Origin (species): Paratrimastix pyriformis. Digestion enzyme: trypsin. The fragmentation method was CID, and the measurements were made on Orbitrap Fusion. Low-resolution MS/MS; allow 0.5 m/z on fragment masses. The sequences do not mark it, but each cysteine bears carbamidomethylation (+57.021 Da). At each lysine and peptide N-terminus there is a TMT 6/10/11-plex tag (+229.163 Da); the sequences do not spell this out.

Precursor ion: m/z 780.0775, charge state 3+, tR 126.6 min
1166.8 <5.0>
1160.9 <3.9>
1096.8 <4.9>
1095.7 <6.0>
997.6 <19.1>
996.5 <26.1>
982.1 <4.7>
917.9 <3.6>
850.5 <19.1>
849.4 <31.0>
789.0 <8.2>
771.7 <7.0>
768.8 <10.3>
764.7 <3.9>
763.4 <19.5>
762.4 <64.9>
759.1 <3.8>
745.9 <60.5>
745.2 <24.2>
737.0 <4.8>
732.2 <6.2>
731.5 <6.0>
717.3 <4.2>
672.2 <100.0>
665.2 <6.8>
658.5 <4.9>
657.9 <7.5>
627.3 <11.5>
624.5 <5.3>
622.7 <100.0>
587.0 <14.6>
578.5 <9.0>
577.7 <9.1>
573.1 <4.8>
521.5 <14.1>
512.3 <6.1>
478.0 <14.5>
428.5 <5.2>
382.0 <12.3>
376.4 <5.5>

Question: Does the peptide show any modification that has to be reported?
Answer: No modifications to list.

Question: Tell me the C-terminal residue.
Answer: Lysine [K].

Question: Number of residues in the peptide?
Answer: 16 residues.

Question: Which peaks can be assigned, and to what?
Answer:
* 376.4 = y1
* 665.2 = y3
* 762.4 = y4
* 382.0 = y4²⁺
* 849.4 = y5
* 996.5 = y6
* 1095.7 = y7
* 627.3 = b3
* 478.0 = b6²⁺
* 521.5 = b7²⁺
* 587.0 = b8²⁺
* 622.7 = b9²⁺
* 672.2 = b10²⁺
* 789.0 = b12²⁺
* 917.9 = b14²⁺
* 577.7 = b8-H2O²⁺
* 763.4 = y4+i
* 850.5 = y5+i
* 997.6 = y6+i
* 1096.8 = y7+i

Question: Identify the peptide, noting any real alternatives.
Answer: FLHPMVSMAVFSPCEK, confident

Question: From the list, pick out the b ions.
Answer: b3, b6, b7, b8, b9, b10, b12 and b14.